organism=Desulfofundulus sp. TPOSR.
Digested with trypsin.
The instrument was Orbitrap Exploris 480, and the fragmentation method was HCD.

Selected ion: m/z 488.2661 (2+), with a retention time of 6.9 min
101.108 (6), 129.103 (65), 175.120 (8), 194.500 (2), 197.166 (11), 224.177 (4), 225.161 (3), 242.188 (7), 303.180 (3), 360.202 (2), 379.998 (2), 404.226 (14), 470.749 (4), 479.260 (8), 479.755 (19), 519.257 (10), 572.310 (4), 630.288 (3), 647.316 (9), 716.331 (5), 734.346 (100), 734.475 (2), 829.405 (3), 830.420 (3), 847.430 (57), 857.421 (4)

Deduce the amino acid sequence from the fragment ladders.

The 2+ precursor at m/z 488.2661 corresponds to a neutral mass of 974.518 Da.

The y ions, taken from the C-terminus, build up from water plus a proton (19.018):
y1 175.120: +156.102 = R
y2 303.180: +128.060 = Q
y3 404.226: +101.046 = T
y4 519.257: +115.031 = D
y5 647.316: +128.059 = Q
y6 734.346: +87.030 = S
y7 847.430: +113.084 = L/I
Intact peptide (MH+) less the final y ion: 128.09 = K

Start at 1.007 (a proton) and follow the b series from the N-terminus:
b2 242.188: +241.181 = possibly K + L/I
b ion 572.310: +330.122 = residues not identified by this step
Delta mass, final b ion to full peptide (MH+ minus water): 385.20 = residues not identified by this step

The peptide matched here is KLSQDTQR; its mass is calculated as 974.515 Da. Caveat: nothing in these steps tells L from I.

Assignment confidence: confident
Identified fragments:
101.108	a1
175.120	y1
224.177	b2-18
225.161	b2-17
242.188	b2
303.180	y2
404.226	y3
479.260	precursor-18^2
479.755	precursor-17^2
519.257	y4
572.310	b5
630.288	y5-17
647.316	y5
716.331	y6-18
734.346	y6
847.430	y7